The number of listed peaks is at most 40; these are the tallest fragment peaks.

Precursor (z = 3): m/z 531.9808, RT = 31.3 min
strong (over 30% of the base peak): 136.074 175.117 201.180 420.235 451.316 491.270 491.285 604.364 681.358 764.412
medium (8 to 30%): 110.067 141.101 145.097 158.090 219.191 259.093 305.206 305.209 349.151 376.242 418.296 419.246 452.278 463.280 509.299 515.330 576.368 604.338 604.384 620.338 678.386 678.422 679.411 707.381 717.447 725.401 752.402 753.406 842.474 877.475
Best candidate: [iTRAQ8plex]-DAIILGYQLQR
ID confidence: 99%
PTMs: an iTRAQ 8-plex tag on the N-terminus; Molecular formula: C65[13C]7H120N19[15N]O20; Calculated mass: 1592.9193 Da; Error: +0.8 ppm; From protein: L-arabinokinase (Ahy_B06g085414, A0A444YUF6); Protein positions: 407-417; Residues the ladder does not order: Y7-Q10
Fragment assignments: immonium Y 136.07, y_1-NH3 158.09, y_1 175.12, whole tag 305.21, int(GYQ) 349.15, b_1 420.24, a_2 463.28, b_2 491.27, a_3 576.37, b_3 604.36, y_5 707.38, b_4 717.45, y_6 764.41, y_7 877.48

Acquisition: Sample from Arachis hypogaea. Sample details: run type: fraction series; material: shell; extract: high-pH reversed-phase peptide fraction; itraq channels: mixed treatment conditions. For digestion, trypsin was used. Instrument: TripleTOF 5600.